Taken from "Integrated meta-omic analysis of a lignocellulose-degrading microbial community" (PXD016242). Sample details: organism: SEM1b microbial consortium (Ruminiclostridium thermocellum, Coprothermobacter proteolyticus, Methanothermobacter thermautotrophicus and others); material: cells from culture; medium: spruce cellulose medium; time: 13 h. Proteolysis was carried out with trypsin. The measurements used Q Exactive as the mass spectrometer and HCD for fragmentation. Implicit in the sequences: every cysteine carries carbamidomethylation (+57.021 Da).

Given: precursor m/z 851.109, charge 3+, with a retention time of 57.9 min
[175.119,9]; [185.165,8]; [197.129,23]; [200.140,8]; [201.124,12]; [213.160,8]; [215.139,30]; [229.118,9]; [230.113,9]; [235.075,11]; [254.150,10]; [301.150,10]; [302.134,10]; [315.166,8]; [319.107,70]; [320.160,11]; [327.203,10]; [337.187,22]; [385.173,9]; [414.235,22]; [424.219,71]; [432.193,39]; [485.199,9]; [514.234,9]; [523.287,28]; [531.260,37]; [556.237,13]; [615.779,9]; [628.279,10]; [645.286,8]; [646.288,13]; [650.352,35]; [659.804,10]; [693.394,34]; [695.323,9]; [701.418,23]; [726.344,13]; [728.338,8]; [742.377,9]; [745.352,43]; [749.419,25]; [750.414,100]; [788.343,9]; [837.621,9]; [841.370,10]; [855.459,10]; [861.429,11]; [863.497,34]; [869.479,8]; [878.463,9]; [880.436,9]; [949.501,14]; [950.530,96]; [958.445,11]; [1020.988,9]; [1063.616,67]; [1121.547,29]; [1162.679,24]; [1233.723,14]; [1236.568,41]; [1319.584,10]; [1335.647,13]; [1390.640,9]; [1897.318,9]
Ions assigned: 337.187 is y2 +W(+3.99)K, 424.219 is y3 +S, 523.287 is y4 +V, 693.394 is y6 +GL, 750.414 is y7 +G, 863.497 is y8 +L, 950.530 is y9 +S, 1063.616 is y10 +I, 1162.679 is y11 +V, 1233.723 is y12 +A, 319.107 is b3 +GNM(+15.99), 432.193 is b4 +I, 531.260 is b5 +V, 646.288 is b6 +D, 745.352 is b7 +V, 320.160 is y2-NH3, 514.234 is b5-NH3, 628.279 is b6-H2O, 185.165 is internal IV-CO, 201.124 is internal IS, 213.160 is internal IV, 302.134 is internal TEA, 315.166 is internal SLGG, 327.203 is internal GGLV
Best candidate: GNM(+15.99)IVDVGGGTTEAAVISLGGLVSW(+3.99)K
Posterior probability: 0.90
Modifications: oxidation on M3 and oxidation to kynurenine on W25 | Theoretical neutral mass: 2550.3000 Da | Bond coverage: 15 of 25 | From protein: Cell shape-determining protein MreB (mreB, B5Y7Z0) | Observed mass: 2550.305 Da